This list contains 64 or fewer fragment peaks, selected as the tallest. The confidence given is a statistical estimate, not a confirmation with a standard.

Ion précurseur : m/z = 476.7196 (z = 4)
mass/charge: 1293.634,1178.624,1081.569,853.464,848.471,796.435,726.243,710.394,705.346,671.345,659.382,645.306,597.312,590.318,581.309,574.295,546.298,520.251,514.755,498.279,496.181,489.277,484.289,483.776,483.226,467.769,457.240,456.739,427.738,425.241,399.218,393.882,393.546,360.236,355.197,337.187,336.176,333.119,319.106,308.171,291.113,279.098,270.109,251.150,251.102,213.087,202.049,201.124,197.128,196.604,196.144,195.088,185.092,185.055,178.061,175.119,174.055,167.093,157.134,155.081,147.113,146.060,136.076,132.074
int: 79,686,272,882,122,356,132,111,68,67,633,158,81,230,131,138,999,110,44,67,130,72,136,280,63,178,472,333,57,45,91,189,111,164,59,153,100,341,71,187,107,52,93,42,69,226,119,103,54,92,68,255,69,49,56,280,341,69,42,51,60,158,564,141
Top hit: NW(diox)YDDPDIGHIGEGKR
Confidence: 0.90
Modified residues: dioxidation on W2
Elemental formula: C82H118N24O29
Precursor mass error: -0.2 ppm
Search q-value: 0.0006
Source protein: Multicopper oxidase (SMACR_03042, A0A8S8ZTW7)
Neutral mass: 1902.849 Da
Residues whose order the peaks leave open: N1-W2, G14-K15
Ions assigned: 546.298: y5, 853.464: y8, 1178.624: y11, 659.382: y6, 136.076: immonium Y, 796.435: y7, 333.119: b2, 175.119: y1, 483.776: y9(2+), 1081.569: y10, 195.088: int GH, 213.087: int DP, 308.171: int IGH, 360.236: y3, 581.309: y11-17(2+), 496.181: b3, 393.546: y11(3+), 520.251: int PDIGH, 489.277: y4, 185.092: int DP-28, 167.093: int GH-28, 251.102: int YD-28, 279.098: int YD, 251.150: int HI

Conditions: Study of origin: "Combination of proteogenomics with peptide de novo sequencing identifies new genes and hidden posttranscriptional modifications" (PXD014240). Source organism: Sordaria macrospora. The sample: strain: R19027 (wild type); genotype: wild type; genome: PRJNA391581; material: mycelium; time: 7 days; medium: BMM liquid medium; method: trypsin digestion, pH 8. Protein digestion was performed with trypsin.